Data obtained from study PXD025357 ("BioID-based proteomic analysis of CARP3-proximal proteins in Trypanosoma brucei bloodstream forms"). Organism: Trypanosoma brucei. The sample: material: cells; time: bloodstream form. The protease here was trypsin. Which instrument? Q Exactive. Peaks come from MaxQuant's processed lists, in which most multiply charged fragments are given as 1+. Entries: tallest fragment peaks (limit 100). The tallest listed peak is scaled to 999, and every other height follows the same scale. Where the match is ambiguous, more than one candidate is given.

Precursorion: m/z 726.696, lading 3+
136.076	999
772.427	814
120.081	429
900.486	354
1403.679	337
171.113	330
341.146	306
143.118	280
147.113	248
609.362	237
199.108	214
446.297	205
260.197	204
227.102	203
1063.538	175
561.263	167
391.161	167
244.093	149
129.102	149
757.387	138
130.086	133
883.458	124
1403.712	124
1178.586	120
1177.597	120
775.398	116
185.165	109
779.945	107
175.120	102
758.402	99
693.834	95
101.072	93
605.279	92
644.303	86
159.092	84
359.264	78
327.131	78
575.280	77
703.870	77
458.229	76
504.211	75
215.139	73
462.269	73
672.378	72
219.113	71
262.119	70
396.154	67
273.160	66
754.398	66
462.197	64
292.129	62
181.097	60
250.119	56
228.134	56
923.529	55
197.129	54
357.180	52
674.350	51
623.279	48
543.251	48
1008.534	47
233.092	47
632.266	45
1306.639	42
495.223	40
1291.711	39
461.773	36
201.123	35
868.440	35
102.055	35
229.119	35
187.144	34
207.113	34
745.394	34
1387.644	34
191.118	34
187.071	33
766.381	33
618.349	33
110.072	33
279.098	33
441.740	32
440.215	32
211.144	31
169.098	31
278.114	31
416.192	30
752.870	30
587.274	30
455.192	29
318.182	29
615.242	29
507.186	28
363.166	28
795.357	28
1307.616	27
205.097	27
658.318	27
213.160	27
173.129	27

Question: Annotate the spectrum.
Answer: [(101.072, "immonium Q"), (102.055, "immonium E"), (120.081, "immonium F"), (129.102, "y1-H2O"), (130.086, "y1-NH3"), (136.076, "immonium Y"), (143.118, "a2"), (147.113, "y1"), (171.113, "b2"), (181.097, "TP-H2O internal"), (185.165, "VI-CO internal"), (187.071, "GE internal"), (191.118, "AF-CO internal"), (199.108, "TP internal"), (205.097, "FG internal"), (213.160, "VI internal"), (215.139, "y4-NH3++"), (219.113, "AF internal"), (227.102, "PE internal"), (244.093, "EN internal"), (250.119, "NY-CO internal"), (260.197, "y2"), (262.119, "FGG internal"), (278.114, "NY internal"), (292.129, "YQ internal"), (318.182, "b3"), (327.131, "YY internal"), (341.146, "PEN internal"), (357.180, "GGEI internal"), (359.264, "y3"), (391.161, "FGGE internal"), (441.740, "y7-H2O++"), (446.297, "y4"), (455.192, "YQY internal"), (504.211, "PENY internal"), (543.251, "b6-H2O"), (561.263, "b6"), (609.362, "y5"), (632.266, "PENYQ internal"), (674.350, "b7"), (693.834, "y11-NH3++"), (752.870, "y12++"), (757.387, "b8-H2O"), (772.427, "y6"), (775.398, "b8"), (883.458, "y7-NH3"), (900.486, "y7"), (1063.538, "y8"), (1177.597, "y9"), (1306.639, "y10"), (1403.679, "y11")]

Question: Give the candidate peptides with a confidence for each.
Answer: VAFGGEITPENYQYYSVIK
Assignment confidence: 99%

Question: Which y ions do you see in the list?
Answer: y1, y2, y3, y4, y5, y6, y7, y8, y9, y10, y11 and y12.

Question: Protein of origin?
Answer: Bloodstream-specific protein 2 (BS2, P12865), residues 221 to 239.

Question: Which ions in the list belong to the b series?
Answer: b2, b3, b6, b7 and b8.